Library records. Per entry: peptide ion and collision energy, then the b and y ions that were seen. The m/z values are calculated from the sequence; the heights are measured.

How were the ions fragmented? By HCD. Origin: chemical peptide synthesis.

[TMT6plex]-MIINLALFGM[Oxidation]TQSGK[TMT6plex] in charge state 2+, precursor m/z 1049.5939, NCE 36
361.211; 0.74 [b1] | 376.276; 0.23 [y1] | 433.297; 0.27 [y2] | 474.295; 0.92 [b2] | 520.329; 0.26 [y3] | 587.379; 0.57 [b3] |
648.388; 0.33 [y4] | 701.422; 0.82 [b4] | 749.435; 0.32 [y5] | 814.506; 0.76 [b5] | 885.543; 1.00 [b6] | 953.492; 0.08 [y7] |
998.627; 0.67 [b7] | 1100.561; 0.13 [y8] | 1145.695; 0.33 [b8] | 1202.717; 0.14 [b9] | 1284.682; 0.14 [y10] | 1511.809; 0.07 [y12]

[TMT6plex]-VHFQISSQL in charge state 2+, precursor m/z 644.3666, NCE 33
132.102; 0.02 [y1] | 260.160; 0.10 [y2] | 329.239; 0.06 [b1] | 347.193; 0.05 [y3] | 371.216; 1.00 [b4²⁺] | 427.758; 0.40 [b5²⁺] |
434.225; 0.02 [y4] | 466.298; 0.18 [b2] | 471.274; 0.28 [b6²⁺] | 514.790; 0.08 [b7²⁺] | 547.309; 0.02 [y5] | 578.819; 0.09 [b8²⁺] |
613.366; 0.17 [b3] | 741.424; 0.20 [b4] | 854.509; 0.10 [b5] | 941.541; 0.07 [b6] | 1028.573; 0.03 [b7]

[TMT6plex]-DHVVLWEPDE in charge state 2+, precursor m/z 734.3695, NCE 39
148.060; 0.07 [y1] | 263.087; 0.35 [y2] | 345.197; 0.40 [b1] | 360.140; 0.51 [y3] | 397.242; 0.03 [b5²⁺] | 482.256; 1.00 [b2] |
554.803; 0.05 [b7²⁺] | 581.324; 0.77 [b3] | 680.393; 0.54 [b4] | 793.477; 0.25 [b5] | 979.556; 0.02 [b6] | 1108.599; 0.01 [b7]

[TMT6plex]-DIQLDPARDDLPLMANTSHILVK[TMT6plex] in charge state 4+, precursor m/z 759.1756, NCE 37
345.197; 0.11 [b1] | 376.276; 0.47 [y1] | 419.789; 0.20 [y5²⁺] | 458.281; 0.09 [b2] | 463.305; 0.05 [y6²⁺] | 475.344; 0.49 [y2] |
513.829; 0.05 [y7²⁺] | 586.340; 0.09 [b3] | 588.428; 1.00 [y3] | 684.852; 0.18 [b10²⁺] | 699.424; 0.05 [b4] | 701.512; 0.51 [y4] |
740.751; 0.40 [y18³⁺] | 741.393; 0.53 [b11²⁺] | 778.397; 0.07 [b19³⁺] | 814.451; 0.89 [b5] | 838.571; 0.09 [y5] | 846.462; 0.44 [b13²⁺] |
911.982; 0.20 [b14²⁺] | 925.603; 0.07 [y6] | 947.501; 0.15 [b15²⁺] | 1004.522; 0.15 [b16²⁺] | 1026.651; 0.05 [y7] | 1055.046; 0.09 [b17²⁺] |
1098.562; 0.07 [b18²⁺]

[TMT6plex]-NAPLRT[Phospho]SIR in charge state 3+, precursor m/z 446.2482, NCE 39
175.119; 0.50 [y1] | 288.203; 0.07 [y2] | 344.213; 0.27 [b1] | 375.235; 0.17 [y3] | 391.248; 0.11 [b5²⁺] | 415.250; 1.00 [b2] |
481.755; 0.02 [b6²⁺] | 512.303; 0.04 [b3] | 625.387; 0.10 [b4]

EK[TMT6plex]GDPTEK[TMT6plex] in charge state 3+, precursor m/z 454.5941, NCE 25
244.158; 0.05 [b2²⁺] | 330.182; 0.07 [b4²⁺] | 352.213; 1.00 [y4²⁺] | 376.276; 0.36 [y1] | 378.708; 0.07 [b5²⁺] | 429.232; 0.17 [b6²⁺] |
438.237; 0.04 [y6²⁺] | 487.308; 0.12 [b2] | 493.753; 0.04 [b7²⁺] | 505.318; 0.54 [y2] | 544.329; 0.06 [b3] | 606.366; 0.26 [y3] |
659.356; 0.76 [b4] | 703.419; 0.30 [y4]

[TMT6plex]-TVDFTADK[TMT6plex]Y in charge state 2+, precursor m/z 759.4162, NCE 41
331.218; 0.47 [b1] | 430.286; 0.19 [b2] | 539.339; 0.67 [y2] | 545.313; 1.00 [b3] | 654.366; 0.11 [y3] | 668.879; 0.02 [b8²⁺] |
692.382; 0.18 [b4] | 725.403; 0.12 [y4] | 793.429; 0.15 [b5] | 826.451; 0.10 [y5] | 864.466; 0.05 [b6] | 973.519; 0.12 [y6] |
979.493; 0.21 [b7] | 1088.546; 0.07 [y7] | 1187.615; 0.03 [y8]

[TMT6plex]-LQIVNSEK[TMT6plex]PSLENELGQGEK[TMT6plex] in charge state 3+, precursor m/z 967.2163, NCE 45
343.254; 0.61 [b1] | 376.276; 0.36 [y1] | 471.313; 1.00 [b2] | 505.318; 0.07 [y2] | 562.340; 0.21 [y3] | 584.397; 0.32 [b3] |
673.362; 0.05 [y10²⁺] | 683.465; 0.17 [b4] | 685.924; 0.05 [b8²⁺] | 690.398; 0.06 [y4] | 747.420; 0.18 [y5] | 777.966; 0.03 [b10²⁺] |
797.508; 0.13 [b5] | 860.504; 0.07 [y6] | 884.540; 0.07 [b6] | 899.030; 0.01 [b12²⁺] | 989.547; 0.02 [y7] | 1013.583; 0.08 [b7] |
1103.589; 0.03 [y8] | 1232.632; 0.01 [y9] | 1529.801; 0.02 [y12]

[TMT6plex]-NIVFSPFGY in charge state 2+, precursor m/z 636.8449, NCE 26
182.081; 0.11 [y1] | 239.103; 0.18 [y2] | 386.171; 0.03 [y3] | 457.297; 0.09 [b2] | 483.224; 0.38 [y4] | 556.366; 0.27 [b3] |
570.256; 0.11 [y5] | 703.434; 0.38 [b4] | 717.324; 0.01 [y6] | 790.466; 1.00 [b5] | 1034.587; 0.28 [b7] | 1091.609; 0.17 [b8]

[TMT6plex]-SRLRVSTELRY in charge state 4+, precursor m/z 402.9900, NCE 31
182.081; 0.19 [y1] | 237.155; 0.19 [b2²⁺] | 338.182; 0.25 [y2] | 343.884; 0.07 [b7³⁺] | 386.898; 0.48 [b8³⁺] | 424.593; 0.17 [b9³⁺] |
451.266; 1.00 [y3] | 515.322; 0.08 [b7²⁺] | 568.825; 0.15 [y9²⁺] | 579.843; 0.35 [b8²⁺] | 580.309; 0.57 [y4] | 681.357; 0.21 [y5] |
768.389; 0.22 [y6] | 867.457; 0.09 [y7]